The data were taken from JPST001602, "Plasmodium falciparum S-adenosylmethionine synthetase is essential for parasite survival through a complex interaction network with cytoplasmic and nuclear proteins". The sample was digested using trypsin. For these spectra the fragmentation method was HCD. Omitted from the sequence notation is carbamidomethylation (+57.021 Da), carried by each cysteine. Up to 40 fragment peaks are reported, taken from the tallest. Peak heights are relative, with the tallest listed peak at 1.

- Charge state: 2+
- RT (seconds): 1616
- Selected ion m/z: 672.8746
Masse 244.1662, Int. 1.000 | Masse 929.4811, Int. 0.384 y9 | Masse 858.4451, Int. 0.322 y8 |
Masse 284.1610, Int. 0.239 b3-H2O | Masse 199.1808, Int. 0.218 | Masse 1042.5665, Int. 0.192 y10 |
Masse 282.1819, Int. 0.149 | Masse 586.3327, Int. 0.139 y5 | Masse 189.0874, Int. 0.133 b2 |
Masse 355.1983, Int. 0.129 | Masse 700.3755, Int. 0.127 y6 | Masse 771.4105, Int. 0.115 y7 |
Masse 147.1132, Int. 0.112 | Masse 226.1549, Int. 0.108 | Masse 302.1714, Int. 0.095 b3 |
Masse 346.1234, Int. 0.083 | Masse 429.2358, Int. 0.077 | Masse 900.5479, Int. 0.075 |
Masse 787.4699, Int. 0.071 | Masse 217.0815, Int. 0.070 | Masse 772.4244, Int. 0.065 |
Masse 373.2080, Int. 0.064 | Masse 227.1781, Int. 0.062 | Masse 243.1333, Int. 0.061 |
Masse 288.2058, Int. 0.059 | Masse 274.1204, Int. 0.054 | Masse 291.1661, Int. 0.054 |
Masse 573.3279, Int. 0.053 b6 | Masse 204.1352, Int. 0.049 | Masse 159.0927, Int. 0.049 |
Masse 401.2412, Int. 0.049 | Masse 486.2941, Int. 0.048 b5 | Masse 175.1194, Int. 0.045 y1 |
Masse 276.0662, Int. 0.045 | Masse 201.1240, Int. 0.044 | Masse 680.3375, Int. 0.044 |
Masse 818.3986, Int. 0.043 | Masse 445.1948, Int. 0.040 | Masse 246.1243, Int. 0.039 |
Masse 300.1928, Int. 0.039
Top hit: TSILASANPINSR as its M+1 isotope
Confidence: fairly high, 90%
Modifications: none | Formula: C56H98N18O20 | Theoretical neutral mass: 1342.7205 Da | Bonds covered: 8 of 12 | Order not shown by the fragments: T1-S2, P9-S12